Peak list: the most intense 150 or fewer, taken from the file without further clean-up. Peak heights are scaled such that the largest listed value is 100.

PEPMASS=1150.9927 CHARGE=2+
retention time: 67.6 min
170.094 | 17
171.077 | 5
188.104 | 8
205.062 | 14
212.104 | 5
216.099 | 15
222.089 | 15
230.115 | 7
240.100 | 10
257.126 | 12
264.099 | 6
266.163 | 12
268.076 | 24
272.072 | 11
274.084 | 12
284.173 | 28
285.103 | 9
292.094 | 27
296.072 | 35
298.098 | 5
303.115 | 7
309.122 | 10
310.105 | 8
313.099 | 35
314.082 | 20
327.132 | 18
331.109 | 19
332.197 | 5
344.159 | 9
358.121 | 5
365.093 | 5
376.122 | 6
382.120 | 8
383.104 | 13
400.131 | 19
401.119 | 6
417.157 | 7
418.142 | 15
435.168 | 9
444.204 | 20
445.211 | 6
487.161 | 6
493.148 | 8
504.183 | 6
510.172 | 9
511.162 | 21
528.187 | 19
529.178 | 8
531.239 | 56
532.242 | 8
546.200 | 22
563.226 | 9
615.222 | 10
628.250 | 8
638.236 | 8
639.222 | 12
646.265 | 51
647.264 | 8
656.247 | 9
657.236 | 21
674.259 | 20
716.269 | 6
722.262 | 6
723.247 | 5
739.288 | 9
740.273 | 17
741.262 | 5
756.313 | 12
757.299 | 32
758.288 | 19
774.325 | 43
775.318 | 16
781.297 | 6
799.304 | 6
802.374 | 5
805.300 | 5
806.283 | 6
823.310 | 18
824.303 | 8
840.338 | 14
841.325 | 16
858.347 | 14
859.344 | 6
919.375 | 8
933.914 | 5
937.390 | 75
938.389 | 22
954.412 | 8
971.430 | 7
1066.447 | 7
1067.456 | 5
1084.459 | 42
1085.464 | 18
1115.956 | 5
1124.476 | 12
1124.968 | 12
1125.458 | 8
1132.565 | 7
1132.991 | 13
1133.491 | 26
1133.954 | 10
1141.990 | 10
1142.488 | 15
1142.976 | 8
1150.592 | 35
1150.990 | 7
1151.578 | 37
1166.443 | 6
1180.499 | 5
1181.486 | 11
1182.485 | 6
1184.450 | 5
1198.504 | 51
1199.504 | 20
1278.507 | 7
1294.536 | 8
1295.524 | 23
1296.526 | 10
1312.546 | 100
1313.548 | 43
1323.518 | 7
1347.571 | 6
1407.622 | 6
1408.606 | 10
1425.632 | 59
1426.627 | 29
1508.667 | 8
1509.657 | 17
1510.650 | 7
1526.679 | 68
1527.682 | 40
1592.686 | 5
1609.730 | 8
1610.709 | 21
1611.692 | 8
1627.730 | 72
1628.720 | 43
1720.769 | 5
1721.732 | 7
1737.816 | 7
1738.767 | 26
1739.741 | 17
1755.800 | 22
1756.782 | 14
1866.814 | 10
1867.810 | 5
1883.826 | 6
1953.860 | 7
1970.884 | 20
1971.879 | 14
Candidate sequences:
- [Acetyl]-QC[Carbamidomethyl]SQQTTLNNFYQDSC[Carbamidomethyl]HK (prob. 0.80)
Explained peaks:
| m/z | ion |
|---|---|
| 284.173 | y2 |
| 444.204 | y3 |
| 531.239 | y4 |
| 646.265 | y5 |
| 774.325 | y6 |
| 937.390 | y7 |
| 1084.459 | y8 |
| 1198.504 | y9 |
| 1312.546 | y10 |
| 1425.632 | y11 |
| 1526.679 | y12 |
| 1627.730 | y13 |
| 1755.800 | y14 |
| 1970.884 | y16 |
| 171.077 | b1 |
| 331.109 | b2 |
| 418.142 | b3 |
| 546.200 | b4 |
| 674.259 | b5 |
| 266.163 | y2-H2O |
| 628.250 | y5-H2O |
| 756.313 | y6-H2O |
| 919.375 | y7-H2O |
| 1066.447 | y8-H2O |
| 1180.499 | y9-H2O |
| 1181.486 | y9-NH3 |
| 1294.536 | y10-H2O |
| 1295.524 | y10-NH3 |
| 1407.622 | y11-H2O |
| 1408.606 | y11-NH3 |
| 1508.667 | y12-H2O |
| 1609.730 | y13-H2O |
| 1610.709 | y13-NH3 |
| 1738.767 | y14-NH3 |
| 1866.814 | y15-NH3 |
| 933.914 | y15-NH3^2 |
| 1953.860 | y16-NH3 |
| 313.099 | b2-H2O |
| 314.082 | b2-NH3 |
| 400.131 | b3-H2O |
| 401.119 | b3-NH3 |
| 528.187 | b4-H2O |
| 529.178 | b4-NH3 |
| 656.247 | b5-H2O |
| 657.236 | b5-NH3 |
| 757.299 | b6-H2O |
| 758.288 | b6-NH3 |
| 858.347 | b7-H2O |
| 971.430 | b8-H2O |
| 1347.571 | b11-NH3 |
| 1509.657 | b12-H2O |
| 303.115 | a2 |
| 1141.990 | precursor-H2O^2 |
| 1150.990 | precursor^2 |
| 188.104 | int SQ-CO |
| 212.104 | int QT-H2O |
| 216.099 | int SQ |
| 230.115 | int QT |
| 257.126 | int QQ |
| 298.098 | int C[Carbamidomethyl]H |
| 344.159 | int SQQ |
| 445.211 | y3 iso1 |
| 532.242 | y4 iso1 |
| 647.264 | y5 iso1 |
| 859.344 | b7-H2O iso1 |
| 938.389 | y7 iso1 |
| 1067.456 | y8-H2O iso1 |
| 1085.464 | y8 iso1 |
| 1142.488 | precursor-H2O^2 iso1 |
| 1182.485 | y9-NH3 iso1 |
| 1199.504 | y9 iso1 |
| 1296.526 | y10-NH3 iso1 |
| 1313.548 | y10 iso1 |
| 1426.627 | y11 iso1 |
| 1510.650 | b12-H2O iso1 |
| 1527.682 | y12 iso1 |
| 1628.720 | y13 iso1 |
| 1867.810 | y15-NH3 iso1 |
| 1971.879 | y16 iso1 |

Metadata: The sample was sourced from Bombyx mori. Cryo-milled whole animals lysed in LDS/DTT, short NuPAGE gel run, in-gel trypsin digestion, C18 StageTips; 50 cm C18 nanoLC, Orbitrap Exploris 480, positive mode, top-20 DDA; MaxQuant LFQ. Experimental condition: material: whole animal; time: egg, freshly laid (white); stage: egg. The protease used was trypsin. Spectra were acquired by HCD fragmentation; the instrument was Orbitrap Exploris 480.